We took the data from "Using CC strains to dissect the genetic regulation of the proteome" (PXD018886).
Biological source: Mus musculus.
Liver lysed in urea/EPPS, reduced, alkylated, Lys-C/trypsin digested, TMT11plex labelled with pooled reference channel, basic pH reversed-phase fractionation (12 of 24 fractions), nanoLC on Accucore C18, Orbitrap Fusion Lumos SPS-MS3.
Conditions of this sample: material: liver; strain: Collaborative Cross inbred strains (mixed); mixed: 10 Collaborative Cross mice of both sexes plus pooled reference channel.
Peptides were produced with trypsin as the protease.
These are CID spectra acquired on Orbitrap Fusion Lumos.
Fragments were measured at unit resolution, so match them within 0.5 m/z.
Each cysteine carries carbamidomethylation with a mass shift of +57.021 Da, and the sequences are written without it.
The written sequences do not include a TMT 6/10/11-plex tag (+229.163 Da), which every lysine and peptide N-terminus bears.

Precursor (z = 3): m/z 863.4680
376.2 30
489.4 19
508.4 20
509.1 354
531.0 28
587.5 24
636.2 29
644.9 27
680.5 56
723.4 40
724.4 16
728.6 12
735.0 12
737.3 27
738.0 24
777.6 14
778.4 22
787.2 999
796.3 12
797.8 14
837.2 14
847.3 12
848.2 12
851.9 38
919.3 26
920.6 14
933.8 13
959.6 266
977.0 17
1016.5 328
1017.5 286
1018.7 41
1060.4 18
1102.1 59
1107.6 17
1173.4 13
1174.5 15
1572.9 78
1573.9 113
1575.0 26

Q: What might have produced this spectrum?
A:
- LDEETNELDANVPPVSFLK (0.99)

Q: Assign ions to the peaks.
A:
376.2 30 y1
489.4 19 n/a
508.4 20 n/a
509.1 354 y7++
531.0 28 n/a
587.5 24 n/a
636.2 29 n/a
644.9 27 b9++
680.5 56 b10++
723.4 40 y4
724.4 16 y4 M+1
728.6 12 n/a
735.0 12 n/a
737.3 27 b11++
738.0 24 n/a
777.6 14 n/a
778.4 22 n/a
787.2 999 b12++
796.3 12 n/a
797.8 14 n/a
837.2 14 n/a
847.3 12 n/a
848.2 12 n/a
851.9 38 n/a
919.3 26 y6
920.6 14 n/a
933.8 13 n/a
959.6 266 n/a
977.0 17 n/a
1016.5 328 y7
1017.5 286 n/a
1018.7 41 n/a
1060.4 18 n/a
1102.1 59 n/a
1107.6 17 n/a
1173.4 13 n/a
1174.5 15 n/a
1572.9 78 b12
1573.9 113 n/a
1575.0 26 n/a

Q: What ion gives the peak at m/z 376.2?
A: The m/z 376.2 peak is y1, meaning the last residue (K), charge 1+.

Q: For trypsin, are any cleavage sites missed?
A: No.